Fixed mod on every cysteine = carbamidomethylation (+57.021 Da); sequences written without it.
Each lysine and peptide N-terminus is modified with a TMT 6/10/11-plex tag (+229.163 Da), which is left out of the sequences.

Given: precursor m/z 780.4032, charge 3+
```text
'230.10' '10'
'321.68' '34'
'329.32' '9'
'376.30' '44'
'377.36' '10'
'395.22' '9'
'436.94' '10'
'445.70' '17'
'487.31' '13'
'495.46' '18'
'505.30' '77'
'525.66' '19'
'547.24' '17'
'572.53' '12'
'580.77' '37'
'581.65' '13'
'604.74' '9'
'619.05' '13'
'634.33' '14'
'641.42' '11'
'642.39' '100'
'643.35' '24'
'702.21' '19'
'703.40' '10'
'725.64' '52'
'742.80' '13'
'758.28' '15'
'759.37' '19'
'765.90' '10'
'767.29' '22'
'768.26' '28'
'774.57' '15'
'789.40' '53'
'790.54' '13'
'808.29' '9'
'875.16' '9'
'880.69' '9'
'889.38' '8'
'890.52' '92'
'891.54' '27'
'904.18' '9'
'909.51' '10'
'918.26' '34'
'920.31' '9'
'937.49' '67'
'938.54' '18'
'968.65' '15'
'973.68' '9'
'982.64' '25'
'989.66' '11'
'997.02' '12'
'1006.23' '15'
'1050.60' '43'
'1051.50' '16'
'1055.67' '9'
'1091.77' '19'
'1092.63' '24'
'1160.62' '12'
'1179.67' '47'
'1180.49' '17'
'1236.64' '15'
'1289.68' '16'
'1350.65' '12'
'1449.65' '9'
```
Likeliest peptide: VSMSSSEIEGNVTFHEK (almost certain, 99%)
Matched intensity: 77%; Bond coverage: 14 of 16; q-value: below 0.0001; Source protein: Protein AHNAK2 (AHNAK2, Q8IVF2); Location: 4645-4661; Protein's organism: Homo sapiens; Measured neutral mass: 2338.188 Da; Order taken from the database: S2-M3
Peak labels:
m/z 642.39: y3
m/z 890.52: y5
m/z 505.30: y2
m/z 937.49: b7
m/z 789.40: y4
m/z 725.64: b12^2
m/z 1179.67: b9
m/z 376.30: y1
m/z 1050.60: b8
m/z 580.77: y8^2
m/z 321.68: y3^2
m/z 918.26: b15^2
m/z 891.54: y5 iso1
m/z 982.64: b16^2
m/z 643.35: y3 iso1
m/z 702.21: y10^2
m/z 525.66: b8^2
m/z 938.54: b7 iso1
m/z 495.46: y6^2
m/z 1180.49: b9 iso1
m/z 547.24: b3
m/z 1051.50: b8 iso1
m/z 1289.68: y9
m/z 1236.64: b10
m/z 774.57: prec-H2O^3
m/z 1006.23: y16^2
m/z 634.33: b4
m/z 619.05: b10^2
m/z 790.54: y4 iso1
m/z 487.31: y2-H2O
m/z 1350.65: b11
m/z 1160.62: y8
m/z 997.02: y16-H2O^2
m/z 989.66: y6
m/z 377.36: y1 iso1
m/z 808.29: b6
m/z 329.32: b1
m/z 395.22: y4^2
m/z 973.68: b16-H2O^2
m/z 1449.65: b12

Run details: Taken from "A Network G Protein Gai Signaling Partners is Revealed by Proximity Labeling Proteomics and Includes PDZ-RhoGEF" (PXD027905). Biological source: Homo sapiens. The protein sample was treated with trypsin for digestion. Instrument: Orbitrap Fusion (fragmentation by CID). Expect fragment mass errors of up to 0.5 m/z.